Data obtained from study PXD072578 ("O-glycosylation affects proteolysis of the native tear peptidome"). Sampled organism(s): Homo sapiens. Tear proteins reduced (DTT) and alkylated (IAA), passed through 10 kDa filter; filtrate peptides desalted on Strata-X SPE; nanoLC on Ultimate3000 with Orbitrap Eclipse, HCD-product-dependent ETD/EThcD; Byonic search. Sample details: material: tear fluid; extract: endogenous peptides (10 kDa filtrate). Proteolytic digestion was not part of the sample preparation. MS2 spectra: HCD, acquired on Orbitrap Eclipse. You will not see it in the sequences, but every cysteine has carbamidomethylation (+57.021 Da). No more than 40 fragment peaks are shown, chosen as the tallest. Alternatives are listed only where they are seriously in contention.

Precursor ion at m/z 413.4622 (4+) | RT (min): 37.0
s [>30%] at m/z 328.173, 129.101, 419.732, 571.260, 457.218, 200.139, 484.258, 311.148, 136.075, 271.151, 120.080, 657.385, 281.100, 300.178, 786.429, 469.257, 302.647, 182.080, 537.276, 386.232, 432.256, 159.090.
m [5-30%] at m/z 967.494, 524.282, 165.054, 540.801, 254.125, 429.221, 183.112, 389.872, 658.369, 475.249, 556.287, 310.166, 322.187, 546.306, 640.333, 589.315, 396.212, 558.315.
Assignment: RNGENLEVRWSKY
Certainty: 99%
Not ruled out: none
PTMs: none | Chemical formula: C72H111N23O22 | Theoretical neutral mass: 1649.8274 Da | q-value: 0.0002
Interpreted peaks:
m/z 328.173: b3
m/z 419.732: y6^2
m/z 571.260: b5
m/z 457.218: b4
m/z 484.258: y7^2
m/z 311.148: b3-17
m/z 136.075: imm(Y)
m/z 271.151: b2
m/z 300.178: a3
m/z 182.080: y1
m/z 159.090: imm(W)
m/z 967.494: y7
m/z 540.801: y8^2
m/z 254.125: b2-17
m/z 429.221: a4
m/z 475.249: y7-18^2
m/z 310.166: b3-18
m/z 589.315: y9-17^2
m/z 558.315: int RWSK